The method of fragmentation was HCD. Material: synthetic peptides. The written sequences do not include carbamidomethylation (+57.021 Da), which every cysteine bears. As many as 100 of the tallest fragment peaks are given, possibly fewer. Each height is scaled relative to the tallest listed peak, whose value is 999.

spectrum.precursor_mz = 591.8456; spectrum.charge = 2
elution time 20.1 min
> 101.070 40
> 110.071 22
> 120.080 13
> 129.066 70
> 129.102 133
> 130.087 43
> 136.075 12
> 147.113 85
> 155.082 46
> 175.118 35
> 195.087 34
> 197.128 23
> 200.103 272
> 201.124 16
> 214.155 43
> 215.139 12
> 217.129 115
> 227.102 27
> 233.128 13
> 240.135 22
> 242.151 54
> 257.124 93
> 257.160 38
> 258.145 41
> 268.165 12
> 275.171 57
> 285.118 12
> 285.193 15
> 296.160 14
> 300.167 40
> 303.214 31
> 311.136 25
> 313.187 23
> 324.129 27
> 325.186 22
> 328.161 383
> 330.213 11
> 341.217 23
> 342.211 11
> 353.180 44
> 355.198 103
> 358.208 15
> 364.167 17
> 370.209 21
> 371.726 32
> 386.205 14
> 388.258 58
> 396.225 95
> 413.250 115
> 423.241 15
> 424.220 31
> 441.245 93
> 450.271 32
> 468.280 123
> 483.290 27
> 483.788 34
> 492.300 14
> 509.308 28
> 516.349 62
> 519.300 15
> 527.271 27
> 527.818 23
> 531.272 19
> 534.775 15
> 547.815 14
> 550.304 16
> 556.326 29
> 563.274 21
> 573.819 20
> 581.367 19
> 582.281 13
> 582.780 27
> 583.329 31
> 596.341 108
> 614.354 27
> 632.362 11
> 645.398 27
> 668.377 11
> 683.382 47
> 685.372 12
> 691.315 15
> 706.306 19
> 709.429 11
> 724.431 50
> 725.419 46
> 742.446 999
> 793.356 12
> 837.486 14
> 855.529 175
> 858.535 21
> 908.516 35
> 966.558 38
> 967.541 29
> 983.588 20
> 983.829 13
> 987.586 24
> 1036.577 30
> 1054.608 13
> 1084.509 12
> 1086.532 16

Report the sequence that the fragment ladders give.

The precursor, m/z 591.8456 with charge state 2+, has neutral mass 1181.677 Da.

y fragments, read from the C-terminus, starting with one water and one proton (19.018):
y1 147.113: +128.095 = K
y2 275.171: +128.058 = Q
y3 388.258: +113.087 = L/I
y4 516.349: +128.091 = K
y5 645.398: +129.049 = E
y6 742.446: +97.048 = P
y7 855.529: +113.083 = L/I
y8 983.588: +128.059 = Q
End of the y ladder to MH+: 199.10 = a mass that would fit A + Q

The b ladder begins at 1.007 (a proton) and is read from the N-terminus:
b(n) 129.066: +128.059 = a mass that would fit Q, or A + G
b(n) 200.103: +71.037 = A
b(n) 328.161: +128.058 = Q
b(n) 441.245: +113.084 = L/I
b(n) 908.516: +467.271 = a gap (residues unknown)
b(n) 1036.577: +128.061 = Q
MH+ minus water minus the last b ion: 128.10 = K

Partial sequence: <gap 128.059>AQLPEKLQK. L = Leu or Ile.

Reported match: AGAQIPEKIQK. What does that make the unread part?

128.059 = AG (calculated 128.059)
The whole peptide comes to 1181.677 Da, against 1181.677 measured.

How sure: 0.99
Fragment assignments:
101.07	a2
129.07	b2
129.10	y1-H2O
130.09	y1-NH3
147.11	y1
200.10	b3
214.16	int. QI-CO
227.10	int. PE
242.15	int. QI
257.12	int. GAQ
257.16	y2-H2O
258.15	y2-NH3
275.17	y2
300.17	a4
311.14	b4-NH3
313.19	int. AQI
328.16	b4
355.20	int. PEK
370.21	int. GAQI
371.73	y6++
388.26	y3
413.25	a5
424.22	b5-NH3
441.25	b5
468.28	int. IPEK
483.29	y8-H2O++
483.79	y8-NH3++
492.30	y8++
516.35	y4
519.30	y9-NH3++
527.82	y9++
547.82	y10-NH3++
556.33	y10++
583.33	precursor-NH3++
596.34	int. PEKIQ
645.40	y5
724.43	y6-H2O
725.42	y6-NH3
742.45	y6
855.53	y7
908.52	b9
966.56	y8-NH3
983.59	y8
1036.58	b10